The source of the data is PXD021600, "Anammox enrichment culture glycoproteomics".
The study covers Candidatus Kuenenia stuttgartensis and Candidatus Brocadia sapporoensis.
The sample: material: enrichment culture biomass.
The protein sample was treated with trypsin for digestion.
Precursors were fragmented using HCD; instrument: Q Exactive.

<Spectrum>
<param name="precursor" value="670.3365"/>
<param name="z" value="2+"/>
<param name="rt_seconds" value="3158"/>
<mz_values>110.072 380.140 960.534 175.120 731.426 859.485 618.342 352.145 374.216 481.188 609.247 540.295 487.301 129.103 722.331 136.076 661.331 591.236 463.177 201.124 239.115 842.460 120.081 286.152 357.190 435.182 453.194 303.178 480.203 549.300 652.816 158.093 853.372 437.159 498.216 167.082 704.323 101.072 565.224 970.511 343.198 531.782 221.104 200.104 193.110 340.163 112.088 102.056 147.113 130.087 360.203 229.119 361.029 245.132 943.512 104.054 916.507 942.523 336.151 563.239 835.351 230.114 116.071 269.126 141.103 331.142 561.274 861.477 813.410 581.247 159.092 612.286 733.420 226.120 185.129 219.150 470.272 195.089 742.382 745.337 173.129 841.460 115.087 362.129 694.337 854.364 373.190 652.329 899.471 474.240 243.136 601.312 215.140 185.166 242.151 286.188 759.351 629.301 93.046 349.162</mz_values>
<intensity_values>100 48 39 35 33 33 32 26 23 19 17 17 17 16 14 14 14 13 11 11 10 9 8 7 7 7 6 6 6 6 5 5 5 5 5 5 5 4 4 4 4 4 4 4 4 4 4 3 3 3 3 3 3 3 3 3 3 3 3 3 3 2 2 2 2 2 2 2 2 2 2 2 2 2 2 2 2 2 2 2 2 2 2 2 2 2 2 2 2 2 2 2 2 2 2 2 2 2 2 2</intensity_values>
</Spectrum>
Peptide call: [Gln->pyro-Glu]-QMHTQLMIAQR
ID confidence: high
Competing matches: none in contention
Modified residues: cyclisation to pyroglutamate on the N-terminus
Chemical formula: C56H94N18O16S2
Theoretical neutral mass: 1338.6537 Da
Error: +3.6 ppm
Intensity explained: 76%
Bond coverage: 9 of 10
Neutral mass: 1338.658 Da
Assigned peaks:
y1+ +R	175.120
y2+ +Q	303.178
y3+ +A	374.216
y4+ +I	487.301
y5+ +M	618.342
y6+ +L	731.426
y7+ +Q	859.485
y8+ +T	960.534
y9++ +H	549.300
b3+ +[Gln->pyro-Glu]-QMH	380.140
b4+ +T	481.188
b5+ +Q	609.247
b6+ +L	722.331
b7+ +M	853.372
y1-NH3+	158.093
y2-NH3+	286.152
y3-NH3+	357.190
y4-NH3+	470.272
y5-NH3+	601.312
y7-NH3+	842.460
y8-H2O+	942.523
y8-NH3+	943.512
y9-H2O++	540.295
b3-H2O+	362.129
b4-H2O+	463.177
b5-H2O+	591.236
b6-H2O+	704.323
a3+	352.145
a4+	453.194
a6+	694.337
p-H2O++	661.331
internal-IA	185.129
internal-AQ	200.104
internal-HT-H2O	221.104
internal-TQ	230.114
internal-HT	239.115
internal-QL	242.151
internal-LM	245.132
internal-TQL	343.198
internal-QLM	373.190
internal-TQLM	474.240
internal-MHTQ	498.216
imm. Q	101.072
imm. M	104.054
imm. H	110.072
imm. R-NH3	112.088